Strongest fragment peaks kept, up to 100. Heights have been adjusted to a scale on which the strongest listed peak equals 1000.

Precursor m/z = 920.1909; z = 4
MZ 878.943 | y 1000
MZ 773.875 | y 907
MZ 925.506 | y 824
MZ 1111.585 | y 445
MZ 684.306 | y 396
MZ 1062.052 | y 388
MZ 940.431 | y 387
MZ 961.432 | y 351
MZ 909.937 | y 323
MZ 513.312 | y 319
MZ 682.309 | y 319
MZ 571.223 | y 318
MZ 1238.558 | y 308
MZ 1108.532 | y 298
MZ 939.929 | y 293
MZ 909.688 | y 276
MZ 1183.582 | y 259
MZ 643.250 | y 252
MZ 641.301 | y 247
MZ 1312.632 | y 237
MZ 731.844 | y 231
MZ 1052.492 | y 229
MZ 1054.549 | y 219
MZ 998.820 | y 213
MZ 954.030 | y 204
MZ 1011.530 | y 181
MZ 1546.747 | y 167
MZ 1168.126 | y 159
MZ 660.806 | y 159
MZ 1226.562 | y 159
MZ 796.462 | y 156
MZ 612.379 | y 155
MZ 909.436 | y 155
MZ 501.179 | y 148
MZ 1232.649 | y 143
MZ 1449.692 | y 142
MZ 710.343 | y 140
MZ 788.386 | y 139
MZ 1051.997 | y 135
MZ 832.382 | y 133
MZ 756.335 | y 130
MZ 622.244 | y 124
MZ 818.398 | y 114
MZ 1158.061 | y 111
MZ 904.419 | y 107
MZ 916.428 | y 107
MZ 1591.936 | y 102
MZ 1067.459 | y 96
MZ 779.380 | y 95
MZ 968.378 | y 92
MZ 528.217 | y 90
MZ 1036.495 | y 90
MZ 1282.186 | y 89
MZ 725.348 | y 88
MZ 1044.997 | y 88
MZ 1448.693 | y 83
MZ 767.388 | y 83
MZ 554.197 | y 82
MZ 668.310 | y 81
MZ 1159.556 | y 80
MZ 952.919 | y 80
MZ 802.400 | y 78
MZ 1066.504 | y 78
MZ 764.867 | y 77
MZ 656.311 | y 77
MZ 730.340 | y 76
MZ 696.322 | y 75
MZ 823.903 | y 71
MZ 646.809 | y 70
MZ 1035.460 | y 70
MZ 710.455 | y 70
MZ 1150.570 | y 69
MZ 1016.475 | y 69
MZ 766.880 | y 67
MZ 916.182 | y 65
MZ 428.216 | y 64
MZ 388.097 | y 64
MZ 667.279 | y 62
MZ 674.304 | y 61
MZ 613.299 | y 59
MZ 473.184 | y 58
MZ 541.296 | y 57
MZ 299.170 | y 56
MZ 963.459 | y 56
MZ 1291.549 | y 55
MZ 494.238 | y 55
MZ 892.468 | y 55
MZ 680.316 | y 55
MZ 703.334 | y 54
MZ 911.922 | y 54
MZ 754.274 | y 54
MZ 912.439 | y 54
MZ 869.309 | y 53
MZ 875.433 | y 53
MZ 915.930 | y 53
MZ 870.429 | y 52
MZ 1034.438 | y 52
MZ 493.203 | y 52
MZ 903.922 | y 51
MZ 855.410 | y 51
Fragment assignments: y4 (513.312); y5 +V (612.379); y8 +PSE (925.506); y9 +E (1054.549); y10 +E (1183.582); y11 +E (1312.632); y12 +H (1449.692); y12^2+ (725.348); y13 +P (1546.747); y13^2+ (773.875); y15^2+ +PL (878.943); y17^2+ +C(cam)D (1016.475); y18^2+ +A (1051.997); y19^2+ +L (1108.532); y20^2+ +V (1158.061); y26^3+ (998.820); b5 (571.223); b6 +I (684.306); b11 (1226.562); b12^2+ +H (682.309); b13^2+ +V (731.844); b14^2+ +L (788.386); b15^2+ +A (823.903); b16^2+ +C(cam) (903.922); b17^2+ +D (961.432); b19^2+ +PL (1066.504); b22^3+ +PHE (832.382); y13-H2O^2+ (764.867); y15-NH3^2+ (870.429); b14-H2O^2+ (779.380); b17-NH3^2+ (952.919); a6 (656.311); prec-NH3^4+ (915.930); internal-PHEE (493.203); internal-PHEEE (622.244); internal-PNSPFH (680.316); internal-PLPHEE (703.334); b16^2+ iso1 (904.419); prec-NH3^4+ iso1 (916.182); prec-NH3^4+ iso2 (916.428); y18^2+ iso1 (1052.492)
Best candidate: (carb)-FGGEHIPNSPFHVLAC(cam)DPLPHEEEPSEVPQLR
Confidence in the match: 99%
Theoretical neutral mass: 3676.7369 Da
Cleavages seen: 17 of 31

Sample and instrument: The sample is from Homo sapiens. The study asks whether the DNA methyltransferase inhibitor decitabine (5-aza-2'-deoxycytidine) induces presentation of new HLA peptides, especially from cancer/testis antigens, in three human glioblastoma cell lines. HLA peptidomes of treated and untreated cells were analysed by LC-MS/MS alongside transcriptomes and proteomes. The sample: material: glioblastoma cell line cells. The data were collected using HCD fragmentation.